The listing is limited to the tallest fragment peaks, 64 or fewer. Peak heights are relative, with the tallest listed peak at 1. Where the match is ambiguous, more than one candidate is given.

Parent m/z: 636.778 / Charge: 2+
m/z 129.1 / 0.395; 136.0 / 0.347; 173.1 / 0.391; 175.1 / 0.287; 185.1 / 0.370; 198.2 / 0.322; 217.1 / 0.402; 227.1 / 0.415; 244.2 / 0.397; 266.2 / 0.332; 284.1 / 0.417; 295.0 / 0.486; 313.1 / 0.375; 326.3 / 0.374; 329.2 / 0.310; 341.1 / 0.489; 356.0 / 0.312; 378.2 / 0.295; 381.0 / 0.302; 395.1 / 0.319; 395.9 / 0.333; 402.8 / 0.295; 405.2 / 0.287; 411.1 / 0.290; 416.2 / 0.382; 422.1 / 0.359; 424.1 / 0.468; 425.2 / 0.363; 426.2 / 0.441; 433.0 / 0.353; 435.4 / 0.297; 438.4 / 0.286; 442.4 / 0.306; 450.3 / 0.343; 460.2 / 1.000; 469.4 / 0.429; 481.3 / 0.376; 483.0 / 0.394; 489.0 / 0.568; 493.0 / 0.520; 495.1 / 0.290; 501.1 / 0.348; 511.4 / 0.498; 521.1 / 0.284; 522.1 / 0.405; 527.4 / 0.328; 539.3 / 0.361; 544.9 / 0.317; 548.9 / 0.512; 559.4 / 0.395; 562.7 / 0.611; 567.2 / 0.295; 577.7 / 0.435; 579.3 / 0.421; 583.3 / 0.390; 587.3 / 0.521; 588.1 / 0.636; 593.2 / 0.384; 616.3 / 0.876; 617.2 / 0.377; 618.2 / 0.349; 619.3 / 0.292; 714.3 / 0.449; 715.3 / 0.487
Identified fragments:
129.1,y1-H2O+
217.1,a2+
244.2,y2+
284.1,b3-H2O+
341.1,b4-H2O+
411.1,y3+
460.2,b5+ or y4-H3PO4+
588.1,p-H3PO4++
616.3,b7+
617.2,b7+ iso1
714.3,y6+
715.3,b8+
Top candidate: EDGGTVGVFS(+79.97)PK
Match probability: 98%
Molecular formula: C52H82N13O22P; Monoisotopic mass: 1271.5435 Da; From protein: Kinesin-like protein KIF1C (Kif1c, O35071); Residues: 485-496; Taxon: Mus musculus; Observed mass: 1271.541 Da

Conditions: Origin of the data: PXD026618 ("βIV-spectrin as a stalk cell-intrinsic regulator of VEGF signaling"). Biological source: Mus musculus. Conditions of this sample: material: endothelial cells; extract: phosphopeptide enrichment, Fe-NTA. The instrument in this experiment was Orbitrap Fusion Lumos. Fragment m/z values are accurate only to about 0.5.